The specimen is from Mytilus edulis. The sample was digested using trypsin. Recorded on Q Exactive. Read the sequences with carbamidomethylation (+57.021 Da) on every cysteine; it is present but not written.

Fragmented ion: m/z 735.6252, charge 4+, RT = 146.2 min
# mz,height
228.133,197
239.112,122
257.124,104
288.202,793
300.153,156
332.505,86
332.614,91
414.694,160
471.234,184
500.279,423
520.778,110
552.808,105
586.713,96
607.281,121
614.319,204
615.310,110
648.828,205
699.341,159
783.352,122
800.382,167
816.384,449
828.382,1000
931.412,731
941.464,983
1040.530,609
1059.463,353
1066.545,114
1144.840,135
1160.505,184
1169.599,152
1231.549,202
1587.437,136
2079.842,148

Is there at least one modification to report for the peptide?
No, none to report.

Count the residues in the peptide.
Length: 26 residues.

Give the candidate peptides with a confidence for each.
- RPTDTQELVQQVLSLATQDSDNPDLR - confident

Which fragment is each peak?
288.202 y2, 500.279 y4, 614.319 y5, 816.384 y7, 931.412 y8, 1059.463 y9, 1160.505 y10, 1231.549 y11, 699.341 b6, 828.382 b7, 414.694 b7++, 941.464 b8, 471.234 b8++, 1040.530 b9, 520.778 b9++, 648.828 b11++, 607.281 y11-H2O++, 800.382 a7, 228.133 internal VQ, 257.124 internal QQ

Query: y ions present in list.
y2, y4, y5, y7, y8, y9, y10 and y11.

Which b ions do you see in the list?
b6, b7, b8, b9 and b11.

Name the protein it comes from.
AP complex subunit beta (MEDL_9246, A0A8S3QFL2), residues 496 to 521.